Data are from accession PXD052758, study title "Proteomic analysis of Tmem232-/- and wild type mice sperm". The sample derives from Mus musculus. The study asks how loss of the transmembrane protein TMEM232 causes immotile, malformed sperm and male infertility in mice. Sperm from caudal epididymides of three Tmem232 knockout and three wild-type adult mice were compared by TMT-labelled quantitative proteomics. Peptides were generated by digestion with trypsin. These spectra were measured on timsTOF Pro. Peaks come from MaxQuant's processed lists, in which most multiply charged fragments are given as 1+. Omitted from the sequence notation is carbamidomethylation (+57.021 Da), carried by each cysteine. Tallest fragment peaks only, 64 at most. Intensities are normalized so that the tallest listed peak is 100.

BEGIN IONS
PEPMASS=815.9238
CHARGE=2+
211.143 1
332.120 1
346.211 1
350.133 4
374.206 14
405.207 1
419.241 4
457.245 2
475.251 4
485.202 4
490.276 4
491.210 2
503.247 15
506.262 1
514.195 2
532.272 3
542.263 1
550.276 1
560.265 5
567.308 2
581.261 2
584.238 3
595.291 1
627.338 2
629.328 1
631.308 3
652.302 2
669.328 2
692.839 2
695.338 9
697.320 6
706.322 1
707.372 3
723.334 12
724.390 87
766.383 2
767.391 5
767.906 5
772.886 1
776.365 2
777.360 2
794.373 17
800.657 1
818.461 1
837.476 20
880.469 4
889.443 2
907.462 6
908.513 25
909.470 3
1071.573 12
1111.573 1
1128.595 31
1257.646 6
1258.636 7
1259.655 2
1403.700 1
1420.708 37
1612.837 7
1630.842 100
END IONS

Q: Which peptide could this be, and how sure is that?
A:
- PIYEGYALPHAIMR (confidence 99%)

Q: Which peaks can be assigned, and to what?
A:
m/z 419.24: y3
m/z 490.28: y4
m/z 627.34: y5
m/z 724.39: y6
m/z 837.48: y7
m/z 908.51: y8
m/z 1071.57: y9
m/z 1128.60: y10
m/z 1257.65: y11
m/z 629.33: y11^2+
m/z 1420.71: y12
m/z 767.39: y13^2+
m/z 211.14: b2
m/z 374.21: b3
m/z 503.25: b4
m/z 560.27: b5
m/z 723.33: b6
m/z 794.37: b7
m/z 907.46: b8
m/z 707.37: y6-17
m/z 1111.57: y10-17
m/z 542.26: b5-18
m/z 776.37: b7-18
m/z 889.44: b8-18
m/z 346.21: a3
m/z 475.25: a4
m/z 532.27: a5
m/z 695.34: a6
m/z 1630.84: precursor
m/z 332.12: int(YEG-18)
m/z 350.13: int(YEG)
m/z 550.28: int(PHAIM)